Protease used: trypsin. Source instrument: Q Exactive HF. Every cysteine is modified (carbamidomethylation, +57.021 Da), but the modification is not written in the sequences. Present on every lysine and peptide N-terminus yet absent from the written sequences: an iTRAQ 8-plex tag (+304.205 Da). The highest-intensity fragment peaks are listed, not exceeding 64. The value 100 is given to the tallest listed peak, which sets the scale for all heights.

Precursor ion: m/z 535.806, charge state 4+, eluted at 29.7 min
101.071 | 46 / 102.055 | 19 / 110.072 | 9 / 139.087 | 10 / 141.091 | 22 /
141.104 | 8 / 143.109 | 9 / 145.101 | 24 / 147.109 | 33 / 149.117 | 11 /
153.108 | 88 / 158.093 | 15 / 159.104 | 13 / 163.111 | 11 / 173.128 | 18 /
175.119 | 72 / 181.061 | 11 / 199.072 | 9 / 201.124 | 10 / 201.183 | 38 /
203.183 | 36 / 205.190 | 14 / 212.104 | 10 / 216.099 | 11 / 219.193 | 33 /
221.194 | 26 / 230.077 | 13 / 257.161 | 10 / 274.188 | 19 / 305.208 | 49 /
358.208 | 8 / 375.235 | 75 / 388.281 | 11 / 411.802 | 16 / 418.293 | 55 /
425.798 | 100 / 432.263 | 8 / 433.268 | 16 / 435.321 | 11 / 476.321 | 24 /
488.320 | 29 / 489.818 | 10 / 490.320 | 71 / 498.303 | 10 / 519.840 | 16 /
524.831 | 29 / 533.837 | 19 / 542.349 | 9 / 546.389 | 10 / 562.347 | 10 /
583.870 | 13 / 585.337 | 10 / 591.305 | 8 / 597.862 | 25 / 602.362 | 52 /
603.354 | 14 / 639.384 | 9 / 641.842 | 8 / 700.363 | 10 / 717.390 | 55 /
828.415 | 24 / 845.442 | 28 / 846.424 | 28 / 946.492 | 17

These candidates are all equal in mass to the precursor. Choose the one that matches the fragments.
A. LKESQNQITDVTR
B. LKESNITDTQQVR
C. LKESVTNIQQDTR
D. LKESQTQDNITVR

D.

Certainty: 0.99
Ion assignments:
* 175.12 = y1
* 274.19 = y2
* 375.24 = y3
* 488.32 = y4
* 602.36 = y5
* 717.39 = y6
* 845.44 = y7
* 946.49 = y8
* 418.29 = b1
* 425.80 = b2(2+)
* 490.32 = b3(2+)
* 533.84 = b4(2+)
* 597.86 = b5(2+)
* 158.09 = y1-17
* 257.16 = y2-17
* 358.21 = y3-17
* 585.34 = y5-17
* 700.36 = y6-17
* 828.42 = y7-17
* 524.83 = b4-18(2+)
* 639.38 = b6-18(2+)
* 173.13 = TV-28 internal
* 201.12 = TV internal
* 216.10 = SQ internal
* 230.08 = DN internal
* 562.35 = KE internal
* 101.07 = imm Q
* 102.06 = imm E